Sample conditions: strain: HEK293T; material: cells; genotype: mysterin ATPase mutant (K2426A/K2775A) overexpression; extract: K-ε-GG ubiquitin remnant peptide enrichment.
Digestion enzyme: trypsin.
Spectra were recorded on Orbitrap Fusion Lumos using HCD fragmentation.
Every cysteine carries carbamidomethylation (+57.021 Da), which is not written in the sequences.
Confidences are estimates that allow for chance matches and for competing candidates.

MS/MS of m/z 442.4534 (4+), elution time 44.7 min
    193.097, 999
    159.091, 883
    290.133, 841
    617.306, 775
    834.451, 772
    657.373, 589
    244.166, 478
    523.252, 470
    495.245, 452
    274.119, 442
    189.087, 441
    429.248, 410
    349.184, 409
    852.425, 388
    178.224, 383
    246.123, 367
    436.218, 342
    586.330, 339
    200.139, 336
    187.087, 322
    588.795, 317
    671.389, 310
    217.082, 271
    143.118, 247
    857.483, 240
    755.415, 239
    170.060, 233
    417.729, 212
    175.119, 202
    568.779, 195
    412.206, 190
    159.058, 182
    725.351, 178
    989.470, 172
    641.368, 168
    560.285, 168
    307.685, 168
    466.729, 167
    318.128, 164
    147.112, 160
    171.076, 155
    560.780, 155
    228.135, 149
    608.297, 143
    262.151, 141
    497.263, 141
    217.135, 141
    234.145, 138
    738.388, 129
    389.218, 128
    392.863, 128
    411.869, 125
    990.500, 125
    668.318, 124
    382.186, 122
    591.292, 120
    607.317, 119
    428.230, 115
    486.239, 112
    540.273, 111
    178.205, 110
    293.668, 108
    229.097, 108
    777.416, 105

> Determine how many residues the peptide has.
The peptide has 14 residues.

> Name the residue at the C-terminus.
Arginine, written R.

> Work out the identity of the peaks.
175.119 = y1 +R; 262.151 = y2 +S; 349.184 = y3 +S; 436.218 = y4 +S; 523.252 = y5 +S; 852.425 = y7 +SK(+114.04); 989.470 = y8 +H; 495.245 = y8 2+; 568.779 = y9 2+ +F; 617.306 = y10 2+ +P; 411.869 = y10 3+; 725.351 = y12 2+ +SE; 318.128 = b2 +MW; 486.239 = y8-H2O 2+; 608.297 = y10-H2O 2+; 290.133 = a2; 159.091 = W immonium; 412.206 = y10 3+ 13C

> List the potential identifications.
MWSEPFHSK(+114.04)SSSSR
Match confidence: 99%
Alternative assignments: n/a

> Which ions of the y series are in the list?
y1, y2, y3, y4, y5, y7, y8, y9, y10 and y12.

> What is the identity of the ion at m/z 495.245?
It is y8 2+ at m/z 495.245: the last 8 residues (HSKSSSSR), charge 2+.

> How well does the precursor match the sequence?
The m/z calculates to 442.4533, so the error is +0.2 ppm.

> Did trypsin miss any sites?
Missed cleavages: none.